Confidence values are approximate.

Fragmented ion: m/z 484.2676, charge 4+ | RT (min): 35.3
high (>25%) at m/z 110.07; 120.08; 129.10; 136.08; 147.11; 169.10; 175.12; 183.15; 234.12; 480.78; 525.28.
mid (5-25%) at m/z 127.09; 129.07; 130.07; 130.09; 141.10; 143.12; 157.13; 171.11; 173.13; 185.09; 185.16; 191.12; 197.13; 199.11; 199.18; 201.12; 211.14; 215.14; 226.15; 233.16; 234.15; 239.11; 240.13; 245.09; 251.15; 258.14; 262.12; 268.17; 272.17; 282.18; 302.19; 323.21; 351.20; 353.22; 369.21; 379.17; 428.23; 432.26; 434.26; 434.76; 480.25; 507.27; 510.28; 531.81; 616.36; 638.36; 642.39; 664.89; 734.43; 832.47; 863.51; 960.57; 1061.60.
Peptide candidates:
1. NFSGSIPAVTPPKLPGHSK	0.99
Modifications: none; Error: -0.4 ppm; Backbone bonds with an ion: 11 of 18; Observed mass: 1933.041 Da; Order taken from the database: N1-F2, S3-I6, A8-V9, P12-K13, G16-H17
Identified fragments:
110.07: H immonium
120.08: F immonium
129.10: y1-H2O
130.09: y1-NH3
141.10: int. PA-CO
143.12: int. AV-CO
147.11: y1
169.10: int. PA
171.11: int. AV
173.13: int. SI-CO
183.15: int. IP-CO
199.11: int. TP
201.12: int. SI
211.14: int. IP
226.15: int. PK
234.12: a2
234.15: y2
240.13: int. GSI-H2O
245.09: b2-NH3
258.14: int. GSI
262.12: b2
268.17: int. PAV
282.18: int. IPA
323.21: int. PPK
369.21: int. SIPA
379.17: int. PGHS
428.23: y4
432.26: y8²⁺
480.78: y9²⁺
507.27: y5-H2O
525.28: y5
616.36: y12²⁺
638.36: y6
664.89: y13²⁺
863.51: y8
960.57: y9
1061.60: y10

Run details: Precursors were fragmented using HCD. These are synthetic peptides, not a digest.